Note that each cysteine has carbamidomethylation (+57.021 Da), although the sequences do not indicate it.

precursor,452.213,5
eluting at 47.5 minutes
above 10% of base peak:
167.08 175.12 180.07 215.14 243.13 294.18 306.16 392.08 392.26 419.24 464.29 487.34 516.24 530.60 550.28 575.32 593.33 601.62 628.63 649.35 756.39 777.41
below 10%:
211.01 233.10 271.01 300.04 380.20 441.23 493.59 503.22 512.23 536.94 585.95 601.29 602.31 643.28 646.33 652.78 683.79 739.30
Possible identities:
1. LEMEM[Oxidation]EAARHEHQVMLMR (0.70)
2. LEM[Oxidation]EMEAARHEHQVMLMR (0.25)
Protein's organism: Homo sapiens
Interpreted peaks (best match):
175.12  y1
215.14  a2
243.13  b2
306.16  y2
419.24  y3
493.59  y12³⁺
503.22  b4
550.28  y4
628.63  y15³⁺
649.35  y5
777.41  y6

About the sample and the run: Derived from Homo sapiens. Experimental condition: strain: U2OS; extract: His10-SUMO-2 conjugate purification (denaturing). The proteins were cleaved with trypsin. Fragmentation: HCD.